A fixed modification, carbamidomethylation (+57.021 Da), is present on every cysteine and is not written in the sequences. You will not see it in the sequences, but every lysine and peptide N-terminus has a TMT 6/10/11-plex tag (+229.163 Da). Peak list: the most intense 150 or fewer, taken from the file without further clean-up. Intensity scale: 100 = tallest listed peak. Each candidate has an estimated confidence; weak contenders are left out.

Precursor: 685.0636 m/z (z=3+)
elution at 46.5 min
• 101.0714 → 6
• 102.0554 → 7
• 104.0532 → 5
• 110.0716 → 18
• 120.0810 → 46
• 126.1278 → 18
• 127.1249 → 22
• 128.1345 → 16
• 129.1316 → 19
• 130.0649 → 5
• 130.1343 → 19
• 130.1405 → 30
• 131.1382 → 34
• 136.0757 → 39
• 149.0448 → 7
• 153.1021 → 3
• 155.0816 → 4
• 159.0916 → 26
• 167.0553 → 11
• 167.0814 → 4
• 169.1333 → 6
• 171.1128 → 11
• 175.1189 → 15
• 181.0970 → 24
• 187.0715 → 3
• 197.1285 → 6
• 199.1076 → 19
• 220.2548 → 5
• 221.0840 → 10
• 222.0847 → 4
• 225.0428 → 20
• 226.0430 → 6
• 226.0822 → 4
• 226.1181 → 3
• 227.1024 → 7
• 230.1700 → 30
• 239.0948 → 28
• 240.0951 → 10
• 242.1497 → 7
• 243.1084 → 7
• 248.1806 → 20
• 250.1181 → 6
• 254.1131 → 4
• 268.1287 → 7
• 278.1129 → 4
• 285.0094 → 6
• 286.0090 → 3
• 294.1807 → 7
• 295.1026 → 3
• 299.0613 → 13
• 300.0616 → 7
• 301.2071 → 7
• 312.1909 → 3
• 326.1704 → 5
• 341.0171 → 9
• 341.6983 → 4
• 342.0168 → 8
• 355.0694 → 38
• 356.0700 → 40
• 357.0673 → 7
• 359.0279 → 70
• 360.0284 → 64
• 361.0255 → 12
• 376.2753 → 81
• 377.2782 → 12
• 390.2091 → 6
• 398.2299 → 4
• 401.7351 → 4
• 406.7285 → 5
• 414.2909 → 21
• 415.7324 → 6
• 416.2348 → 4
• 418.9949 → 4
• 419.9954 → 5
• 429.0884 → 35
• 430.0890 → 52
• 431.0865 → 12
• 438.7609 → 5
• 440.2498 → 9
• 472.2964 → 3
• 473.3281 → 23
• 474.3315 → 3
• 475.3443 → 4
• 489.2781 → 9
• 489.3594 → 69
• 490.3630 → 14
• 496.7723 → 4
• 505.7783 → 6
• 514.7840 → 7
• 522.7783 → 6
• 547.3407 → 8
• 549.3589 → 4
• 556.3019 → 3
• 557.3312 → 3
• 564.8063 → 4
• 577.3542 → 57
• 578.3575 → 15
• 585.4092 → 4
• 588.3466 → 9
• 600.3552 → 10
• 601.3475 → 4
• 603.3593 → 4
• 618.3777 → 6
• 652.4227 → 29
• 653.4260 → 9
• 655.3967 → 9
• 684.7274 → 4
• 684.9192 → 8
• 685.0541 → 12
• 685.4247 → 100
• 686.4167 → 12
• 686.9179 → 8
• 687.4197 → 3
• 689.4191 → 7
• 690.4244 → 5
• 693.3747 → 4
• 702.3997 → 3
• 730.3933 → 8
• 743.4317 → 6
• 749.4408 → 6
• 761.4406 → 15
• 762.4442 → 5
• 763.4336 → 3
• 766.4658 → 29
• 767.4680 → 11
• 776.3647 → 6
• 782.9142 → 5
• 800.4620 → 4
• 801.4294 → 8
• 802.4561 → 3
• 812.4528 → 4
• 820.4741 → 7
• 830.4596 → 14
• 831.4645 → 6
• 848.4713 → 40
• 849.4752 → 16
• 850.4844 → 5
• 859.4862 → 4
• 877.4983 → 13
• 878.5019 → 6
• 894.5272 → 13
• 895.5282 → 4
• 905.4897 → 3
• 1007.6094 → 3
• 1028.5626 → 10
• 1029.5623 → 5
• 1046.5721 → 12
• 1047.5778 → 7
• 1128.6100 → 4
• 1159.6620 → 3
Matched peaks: 376.2753 y1 | 489.3594 y2 | 652.4227 y3 | 766.4658 y4 | 894.5272 y5 | 1007.6094 y6 | 603.3593 y8^2+ | 301.2071 b1 | 414.2909 b2 | 577.3542 b3 | 761.4406 b5 | 848.4713 b6 | 1046.5721 b8 | 1159.6620 b9 | 749.4408 y4-17 | 877.4983 y5-17 | 743.4317 b5-18 | 830.4596 b6-18 | 1028.5626 b8-18 | 549.3589 a3 | 820.4741 a6 | 294.1807 int(PTL-18) | 312.1909 int(PTL) | 440.2498 int(PTLQ) | 101.0714 imm. Q | 136.0757 imm. Y | 230.1700 cleaved tag | 126.1278 tag reporter | 127.1249 tag reporter | 128.1345 tag reporter | 129.1316 tag reporter | 130.1343 tag reporter | 130.1405 tag reporter | 131.1382 tag reporter | 377.2782 y1 13C | 490.3630 y2 13C | 578.3575 b3 13C | 653.4260 y3 13C | 762.4442 b5 13C | 767.4680 y4 13C | 831.4645 b6-18 13C | 849.4752 b6 13C | 850.4844 b6 13C2 | 878.5019 y5-17 13C | 895.5282 y5 13C | 1029.5623 b8-18 13C | 1047.5778 b8 13C
Rank 1: ALYPSSPTLQNYLK
Chance of being right: 0.99
Not ruled out: none
Chemical formula: C90[13C]8H155N19[15N]2O26 | Mass error: +1.4 ppm | Explained intensity: 41% | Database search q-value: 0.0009 | Source protein: Carbohydrate ABC transporter permease (DQK91_16820, A0A6P1ZD06) | Neutral mass: 2052.169 Da | Specificity: one end was not made by the enzyme | Order not fixed by the main ion series: P4-S5, P7-T8

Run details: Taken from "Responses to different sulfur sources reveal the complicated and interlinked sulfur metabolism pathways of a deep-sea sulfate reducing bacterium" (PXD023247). The sample is from Oceanidesulfovibrio marinus. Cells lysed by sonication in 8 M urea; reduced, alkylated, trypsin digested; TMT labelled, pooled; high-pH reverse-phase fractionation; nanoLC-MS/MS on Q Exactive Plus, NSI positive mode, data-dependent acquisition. Experimental condition: run type: fraction series; strain: CS1; material: cells. Digestion was done with trypsin. Spectra were recorded on Q Exactive Plus using HCD fragmentation.